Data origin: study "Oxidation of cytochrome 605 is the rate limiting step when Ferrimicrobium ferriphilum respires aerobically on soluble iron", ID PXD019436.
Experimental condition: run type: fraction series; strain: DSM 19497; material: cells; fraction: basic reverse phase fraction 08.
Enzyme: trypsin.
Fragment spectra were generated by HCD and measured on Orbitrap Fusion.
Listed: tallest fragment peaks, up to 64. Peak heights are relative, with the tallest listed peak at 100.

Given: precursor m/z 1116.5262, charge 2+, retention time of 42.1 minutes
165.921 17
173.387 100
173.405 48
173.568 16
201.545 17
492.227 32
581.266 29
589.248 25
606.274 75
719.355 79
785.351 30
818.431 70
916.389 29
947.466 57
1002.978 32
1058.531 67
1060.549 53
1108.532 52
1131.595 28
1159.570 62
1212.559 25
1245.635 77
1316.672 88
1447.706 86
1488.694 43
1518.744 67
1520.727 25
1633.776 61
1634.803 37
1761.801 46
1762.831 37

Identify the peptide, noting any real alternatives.
DLGGGAGADAMANALEVINTDEK (99%)

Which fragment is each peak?
y4 (492.227) | y5 (606.274) | y6 (719.355) | y7 (818.431) | y8 (947.466) | y9 (1060.549) | y10 (1131.595) | y11 (1245.635) | y12 (1316.672) | y13 (1447.706) | y14 (1518.744) | y15 (1633.776) | y17 (1761.801) | b10 (785.351) | b11 (916.389) | y5-NH3 (589.248) | b8-H2O (581.266)